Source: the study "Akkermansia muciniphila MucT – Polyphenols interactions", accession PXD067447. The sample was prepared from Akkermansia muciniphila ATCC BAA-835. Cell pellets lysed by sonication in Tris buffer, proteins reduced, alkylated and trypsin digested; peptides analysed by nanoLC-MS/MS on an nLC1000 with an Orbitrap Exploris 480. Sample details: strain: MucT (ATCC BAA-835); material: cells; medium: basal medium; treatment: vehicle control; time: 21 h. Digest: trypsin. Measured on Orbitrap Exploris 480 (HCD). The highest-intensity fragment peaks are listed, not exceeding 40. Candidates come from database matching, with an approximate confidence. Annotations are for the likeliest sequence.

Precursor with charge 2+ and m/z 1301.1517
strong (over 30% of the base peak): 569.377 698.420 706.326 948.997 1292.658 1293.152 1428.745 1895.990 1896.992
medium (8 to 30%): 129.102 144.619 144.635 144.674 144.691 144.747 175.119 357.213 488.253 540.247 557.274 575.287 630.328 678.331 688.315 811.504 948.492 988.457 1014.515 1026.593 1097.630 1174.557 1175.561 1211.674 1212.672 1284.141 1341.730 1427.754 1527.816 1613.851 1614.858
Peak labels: y1+ +R = 175.119 | y5+ = 569.377 | y6+ +E = 698.420 | y7+ +I = 811.504 | y9+ +SQ = 1026.593 | y10+ +A = 1097.630 | y11+ +N = 1211.674 | y13+ +SE = 1427.754 | y15+ +SV = 1613.851 | y18+ +PGQ = 1895.990 | y18++ = 948.492 | b3+ +KLD = 357.213 | b4+ +M = 488.253 | b5+ +S = 575.287 | b6+ +M = 706.326 | b9+ +PGQ = 988.457 | b11+ +SV = 1174.557 | b5-H2O+ = 557.274 | b6-H2O+ = 688.315 | a6+ = 678.331 | b11+ isotope = 1175.561 | y11+ isotope = 1212.672
Putative peptide: KLDMSMPGQSVSENASQIEPALIR
Assignment confidence: almost certain
Next best: -
Mods: none
Precursor error: -1.9 ppm
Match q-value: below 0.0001
From protein: Biopolymer transport protein ExbD/TolR (Amuc_0546, B2UP14)
Location: 44-67
Taxon: Akkermansia muciniphila
Precursor neutral mass: 2600.289 Da